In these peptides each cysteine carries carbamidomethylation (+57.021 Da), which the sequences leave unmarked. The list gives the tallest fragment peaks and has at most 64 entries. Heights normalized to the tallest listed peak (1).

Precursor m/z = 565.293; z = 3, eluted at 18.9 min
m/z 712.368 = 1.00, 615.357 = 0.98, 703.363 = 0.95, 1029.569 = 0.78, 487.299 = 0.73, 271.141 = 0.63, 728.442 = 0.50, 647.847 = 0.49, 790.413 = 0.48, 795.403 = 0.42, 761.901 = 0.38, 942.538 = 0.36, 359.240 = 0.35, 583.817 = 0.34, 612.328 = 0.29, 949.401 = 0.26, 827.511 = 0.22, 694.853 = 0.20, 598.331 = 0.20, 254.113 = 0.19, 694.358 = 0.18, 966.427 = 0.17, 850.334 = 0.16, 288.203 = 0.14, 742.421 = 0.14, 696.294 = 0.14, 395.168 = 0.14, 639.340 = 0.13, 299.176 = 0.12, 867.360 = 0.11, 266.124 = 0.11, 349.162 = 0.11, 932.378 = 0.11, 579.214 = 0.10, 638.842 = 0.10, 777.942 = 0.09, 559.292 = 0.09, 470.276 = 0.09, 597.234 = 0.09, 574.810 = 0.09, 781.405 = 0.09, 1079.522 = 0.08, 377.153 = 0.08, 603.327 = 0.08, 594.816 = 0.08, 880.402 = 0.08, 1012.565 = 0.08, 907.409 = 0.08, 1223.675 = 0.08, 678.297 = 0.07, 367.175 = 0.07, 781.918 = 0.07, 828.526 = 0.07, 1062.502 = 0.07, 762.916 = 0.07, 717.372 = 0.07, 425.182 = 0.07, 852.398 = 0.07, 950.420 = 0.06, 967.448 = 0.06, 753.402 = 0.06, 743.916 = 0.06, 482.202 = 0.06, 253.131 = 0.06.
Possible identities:
1) NGVEAGHSDVLQQAIR: confident
PTMs: none | Formula: C70H116N24O25 | Explained intensity: 77% | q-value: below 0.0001
What each peak is:
m/z 712.368 = 1.00 [y13(2+)], 615.357 = 0.98 [y5], 703.363 = 0.95 [y13-H2O(2+)], 1029.569 = 0.78 [y9], 487.299 = 0.73 [y4], 271.141 = 0.63 [b3], 728.442 = 0.50 [y6], 647.847 = 0.49 [y12(2+)], 790.413 = 0.48 [y15(2+)], 795.403 = 0.42 [n/a], 761.901 = 0.38 [y14(2+)], 942.538 = 0.36 [y8], 359.240 = 0.35 [y3], 583.817 = 0.34 [y10(2+)], 612.328 = 0.29 [y11(2+)], 949.401 = 0.26 [b10-NH3], 827.511 = 0.22 [y7], 694.853 = 0.20 [n/a], 598.331 = 0.20 [y5-NH3], 254.113 = 0.19 [b3-NH3], 694.358 = 0.18 [n/a], 966.427 = 0.17 [b10], 850.334 = 0.16 [b9-NH3], 288.203 = 0.14 [y2], 742.421 = 0.14 [n/a], 696.294 = 0.14 [n/a], 395.168 = 0.14 [int. EAGH], 639.340 = 0.13 [y12-NH3(2+)], 299.176 = 0.12 [n/a], 867.360 = 0.11 [b9], 266.124 = 0.11 [int. AGH], 349.162 = 0.11 [n/a], 932.378 = 0.11 [n/a], 579.214 = 0.10 [n/a], 638.842 = 0.10 [y12-H2O(2+)], 777.942 = 0.09 [n/a], 559.292 = 0.09 [precursor-H2O(3+)], 470.276 = 0.09 [y4-NH3], 597.234 = 0.09 [n/a], 574.810 = 0.09 [y10-H2O(2+)], 781.405 = 0.09 [y15-H2O(2+)], 1079.522 = 0.08 [n/a], 377.153 = 0.08 [n/a], 603.327 = 0.08 [y11-H2O(2+)], 594.816 = 0.08 [n/a], 880.402 = 0.08 [n/a], 1012.565 = 0.08 [n/a], 907.409 = 0.08 [n/a], 1223.675 = 0.08 [n/a], 678.297 = 0.07 [n/a], 367.175 = 0.07 [n/a], 781.918 = 0.07 [n/a], 828.526 = 0.07 [n/a], 1062.502 = 0.07 [n/a], 762.916 = 0.07 [n/a], 717.372 = 0.07 [n/a], 425.182 = 0.07 [b9-H2O(2+)], 852.398 = 0.07 [n/a], 950.420 = 0.06 [n/a], 967.448 = 0.06 [n/a], 753.402 = 0.06 [n/a], 743.916 = 0.06 [n/a], 482.202 = 0.06 [n/a], 253.131 = 0.06 [b3-H2O].

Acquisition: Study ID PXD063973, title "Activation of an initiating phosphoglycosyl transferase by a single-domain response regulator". Taxonomy: Myxococcus xanthus DK 1622. The study asks how the phosphorylated single-domain response regulator EpsW activates exopolysaccharide biosynthesis in Myxococcus xanthus. It compares whole-cell proteomes of an epsW deletion mutant and wild type, and uses MiniTurbo proximity labelling (mTurbo-EpsW versus an sfGFP-mTurbo control) in wild type, difE and difD difG mutant backgrounds to find EpsW interaction partners. Sample conditions: strain: DK1622 background; material: cells. Cleaved with trypsin. MS2 spectra: HCD, acquired on Orbitrap Exploris 480.